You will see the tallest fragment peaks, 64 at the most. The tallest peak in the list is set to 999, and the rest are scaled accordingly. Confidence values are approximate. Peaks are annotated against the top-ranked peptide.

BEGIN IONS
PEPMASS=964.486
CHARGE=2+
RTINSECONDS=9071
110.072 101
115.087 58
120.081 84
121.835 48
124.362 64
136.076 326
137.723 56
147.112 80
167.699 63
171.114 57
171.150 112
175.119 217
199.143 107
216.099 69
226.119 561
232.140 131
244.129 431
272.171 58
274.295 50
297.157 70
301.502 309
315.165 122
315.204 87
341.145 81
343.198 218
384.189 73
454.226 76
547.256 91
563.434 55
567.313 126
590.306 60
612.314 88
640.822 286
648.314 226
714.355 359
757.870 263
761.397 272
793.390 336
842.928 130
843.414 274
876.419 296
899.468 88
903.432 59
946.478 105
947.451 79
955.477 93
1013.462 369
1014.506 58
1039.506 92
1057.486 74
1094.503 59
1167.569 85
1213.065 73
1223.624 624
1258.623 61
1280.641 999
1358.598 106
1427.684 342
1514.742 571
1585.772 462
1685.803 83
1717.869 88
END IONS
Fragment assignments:
175.119	y1 +R
232.140	y2 +G
547.256	y4 +WE
648.314	y5 +T
761.397	y6 +I
876.419	y7 +D
1013.462	y8 +H
1223.624	y10 +PI
612.314	y10(2+)
640.822	y11(2+) +G
1427.684	y12 +F
714.355	y12(2+)
1514.742	y13 +S
757.870	y13(2+)
1585.772	y14 +A
793.390	y14(2+)
842.928	y15(2+) +V
244.129	b3 +GSV
343.198	b4 +V
1167.569	b12
1280.641	b13 +I
226.119	b3-H2O
315.204	a4
955.477	parent-H2O(2+)
171.114	int VA
171.150	int VV-CO
199.143	int VV
110.072	immonium H
120.081	immonium F
First choice: GSVVASFGPIHDITWEGR - 99%
PTMs: none
Molecular formula: C87H130N24O26
Intensity explained: 72%
Order taken from the database: G1-V3, P9-I10, W15-E16

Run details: The digestion used trypsin. Mass spectrometer: Q Exactive. Fragmentation method: HCD.